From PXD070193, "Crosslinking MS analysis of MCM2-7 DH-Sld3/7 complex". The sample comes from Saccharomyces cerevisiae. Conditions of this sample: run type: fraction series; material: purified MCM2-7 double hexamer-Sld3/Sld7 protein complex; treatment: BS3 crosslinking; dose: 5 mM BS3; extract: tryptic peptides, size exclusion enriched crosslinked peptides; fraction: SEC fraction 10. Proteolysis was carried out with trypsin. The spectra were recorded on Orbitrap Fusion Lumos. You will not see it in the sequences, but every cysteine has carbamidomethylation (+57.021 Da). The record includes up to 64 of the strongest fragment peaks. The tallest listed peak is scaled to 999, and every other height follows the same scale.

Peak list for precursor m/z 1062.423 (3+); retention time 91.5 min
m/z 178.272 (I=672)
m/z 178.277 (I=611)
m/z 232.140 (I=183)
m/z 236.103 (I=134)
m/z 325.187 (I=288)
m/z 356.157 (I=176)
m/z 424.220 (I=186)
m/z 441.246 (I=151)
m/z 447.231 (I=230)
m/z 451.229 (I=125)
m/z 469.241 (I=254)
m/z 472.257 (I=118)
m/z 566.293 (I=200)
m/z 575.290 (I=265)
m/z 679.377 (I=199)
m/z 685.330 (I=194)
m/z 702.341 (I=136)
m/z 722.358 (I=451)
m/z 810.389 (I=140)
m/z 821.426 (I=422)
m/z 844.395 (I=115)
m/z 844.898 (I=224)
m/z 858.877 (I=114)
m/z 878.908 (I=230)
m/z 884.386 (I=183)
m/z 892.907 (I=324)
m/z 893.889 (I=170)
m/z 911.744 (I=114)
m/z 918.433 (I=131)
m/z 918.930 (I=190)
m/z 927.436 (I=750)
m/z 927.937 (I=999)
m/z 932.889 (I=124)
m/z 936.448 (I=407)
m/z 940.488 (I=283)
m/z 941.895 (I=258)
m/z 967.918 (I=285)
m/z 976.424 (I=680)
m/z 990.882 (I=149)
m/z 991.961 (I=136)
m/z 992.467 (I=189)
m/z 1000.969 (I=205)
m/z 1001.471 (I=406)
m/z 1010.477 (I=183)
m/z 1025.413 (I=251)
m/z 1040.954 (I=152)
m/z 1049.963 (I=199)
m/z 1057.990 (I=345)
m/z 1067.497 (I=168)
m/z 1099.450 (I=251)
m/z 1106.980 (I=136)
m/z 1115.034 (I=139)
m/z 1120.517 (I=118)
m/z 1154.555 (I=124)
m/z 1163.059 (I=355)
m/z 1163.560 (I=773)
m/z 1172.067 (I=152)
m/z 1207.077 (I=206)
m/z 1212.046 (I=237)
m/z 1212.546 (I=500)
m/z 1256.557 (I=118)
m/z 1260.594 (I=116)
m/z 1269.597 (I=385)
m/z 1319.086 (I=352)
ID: AAIGSS[Phospho]PLNFPS[Phospho]S[Phospho]SQRQNS[Phospho]DVFQSQGR
Probability correct: 40%
Competing matches: AAIGS[Phospho]SPLNFPS[Phospho]S[Phospho]SQRQNS[Phospho]DVFQSQGR (confidence 20%); AAIGSS[Phospho]PLNFPS[Phospho]S[Phospho]S[Phospho]QRQNSDVFQSQGR (confidence 15%); AAIGS[Phospho]SPLNFPS[Phospho]S[Phospho]S[Phospho]QRQNSDVFQSQGR (confidence 5%)
Same sequence; the site is what is uncertain.
Neutral mass: 3184.247 Da
Peak annotations for the first candidate: 232.140 is y2, 325.187 is int PLN, 447.231 is y4, 469.241 is b6-H3PO4, 472.257 is int PLNF, 566.293 is b7-H3PO4, 575.290 is y5, 679.377 is b8-H3PO4, 702.341 is y12-H3PO4(2+), 722.358 is y6, 821.426 is y7, 858.877 is y14(2+), 936.448 is y8, 940.488 is b10-H3PO4, 1025.413 is y17-H3PO4(2+)